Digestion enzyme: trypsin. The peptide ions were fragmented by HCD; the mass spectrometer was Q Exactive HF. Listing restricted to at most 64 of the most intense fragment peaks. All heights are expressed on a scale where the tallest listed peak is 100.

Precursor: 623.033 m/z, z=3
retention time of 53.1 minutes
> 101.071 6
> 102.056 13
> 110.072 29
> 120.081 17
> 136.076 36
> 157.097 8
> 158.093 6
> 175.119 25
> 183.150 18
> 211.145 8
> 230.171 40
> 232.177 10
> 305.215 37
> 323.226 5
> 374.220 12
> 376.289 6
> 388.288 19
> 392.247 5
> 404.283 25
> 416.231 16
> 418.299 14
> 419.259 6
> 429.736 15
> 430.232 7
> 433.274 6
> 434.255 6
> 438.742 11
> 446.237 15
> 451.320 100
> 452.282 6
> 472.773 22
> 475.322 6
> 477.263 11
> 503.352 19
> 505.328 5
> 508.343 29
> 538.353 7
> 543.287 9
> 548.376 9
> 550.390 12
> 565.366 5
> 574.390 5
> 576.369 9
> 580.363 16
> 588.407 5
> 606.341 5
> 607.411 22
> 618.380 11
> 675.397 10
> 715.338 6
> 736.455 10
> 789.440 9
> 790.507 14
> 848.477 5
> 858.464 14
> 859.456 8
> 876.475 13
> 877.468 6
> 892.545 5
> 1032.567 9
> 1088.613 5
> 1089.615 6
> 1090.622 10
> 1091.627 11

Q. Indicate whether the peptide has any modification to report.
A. Yes, report a TMTpro tag on the N-terminus and a TMTpro tag on K13.

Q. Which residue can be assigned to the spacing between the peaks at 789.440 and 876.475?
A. The residue matching the gap of 87.035 is serine (S), residue mass 87.032.

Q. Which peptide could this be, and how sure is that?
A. [TMTpro]-VVDGNSVGVEGVK[TMTpro]
How sure: 0.99

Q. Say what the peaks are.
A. Imm-E (102.056) | intact tag (305.215) | a(1) (376.289) | b(1) (404.283) | y(1) (451.320) | b(2) (503.352) | y(2) (550.390) | y(3) (607.411) | b(3) (618.380) | b(4) (675.397) | y(4) (736.455) | b(5) (789.440) | a(6) (848.477) | b(6)-H2O (858.464) | b(6)-NH3 (859.456) | b(6) (876.475) | y(6) (892.545) | b(8) (1032.567)

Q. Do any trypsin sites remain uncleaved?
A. The peptide contains none.